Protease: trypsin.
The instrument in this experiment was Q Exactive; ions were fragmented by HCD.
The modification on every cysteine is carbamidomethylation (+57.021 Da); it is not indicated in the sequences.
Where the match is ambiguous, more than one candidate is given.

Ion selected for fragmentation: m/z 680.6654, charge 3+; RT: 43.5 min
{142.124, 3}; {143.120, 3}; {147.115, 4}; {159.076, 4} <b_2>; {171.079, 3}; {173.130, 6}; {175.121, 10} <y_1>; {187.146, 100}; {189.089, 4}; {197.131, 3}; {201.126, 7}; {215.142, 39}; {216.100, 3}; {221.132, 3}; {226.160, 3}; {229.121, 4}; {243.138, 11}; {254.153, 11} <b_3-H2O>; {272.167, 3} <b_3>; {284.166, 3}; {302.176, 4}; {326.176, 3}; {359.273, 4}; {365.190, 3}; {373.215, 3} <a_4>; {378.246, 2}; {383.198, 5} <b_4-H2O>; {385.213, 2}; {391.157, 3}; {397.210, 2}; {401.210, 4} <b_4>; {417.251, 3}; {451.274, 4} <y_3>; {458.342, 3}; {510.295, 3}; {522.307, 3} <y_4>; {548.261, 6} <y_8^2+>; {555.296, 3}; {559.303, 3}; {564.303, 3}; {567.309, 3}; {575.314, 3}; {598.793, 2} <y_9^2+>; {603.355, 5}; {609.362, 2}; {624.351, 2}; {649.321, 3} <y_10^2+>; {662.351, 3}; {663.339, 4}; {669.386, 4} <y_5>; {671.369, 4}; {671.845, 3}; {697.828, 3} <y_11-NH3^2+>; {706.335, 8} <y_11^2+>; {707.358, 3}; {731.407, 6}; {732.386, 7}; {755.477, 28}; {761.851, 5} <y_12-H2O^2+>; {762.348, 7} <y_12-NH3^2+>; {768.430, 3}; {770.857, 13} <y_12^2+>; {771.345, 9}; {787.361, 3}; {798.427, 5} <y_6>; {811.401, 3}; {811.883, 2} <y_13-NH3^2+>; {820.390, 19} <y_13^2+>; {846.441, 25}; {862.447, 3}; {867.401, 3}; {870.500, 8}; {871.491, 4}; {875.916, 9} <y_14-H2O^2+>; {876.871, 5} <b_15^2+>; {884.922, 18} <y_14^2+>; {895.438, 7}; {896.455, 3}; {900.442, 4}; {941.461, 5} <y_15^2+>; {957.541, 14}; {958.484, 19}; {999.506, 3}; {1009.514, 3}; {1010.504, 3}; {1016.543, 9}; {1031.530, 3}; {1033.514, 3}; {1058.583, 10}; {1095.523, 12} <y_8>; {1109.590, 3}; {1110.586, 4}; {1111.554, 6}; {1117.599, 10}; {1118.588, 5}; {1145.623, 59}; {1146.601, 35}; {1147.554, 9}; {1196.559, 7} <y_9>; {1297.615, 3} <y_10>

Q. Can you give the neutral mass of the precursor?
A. Multiplying (m/z − 1.00728) by 3 gives a neutral mass of 2038.974 Da.

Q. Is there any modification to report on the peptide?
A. Modifications to report: none.

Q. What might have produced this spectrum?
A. GTIEVENTTHCEFAYLR
Estimated confidence: very high
Not ruled out: none close

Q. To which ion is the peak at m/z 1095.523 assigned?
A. That's y_8 at m/z 1095.523, in other words the last 8 residues (HCEFAYLR), charge 1+.

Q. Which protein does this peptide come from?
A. Septin-9 (SEPTIN9, Q9UHD8), residues 521 to 537.

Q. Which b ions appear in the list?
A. b2, b3, b4 and b15.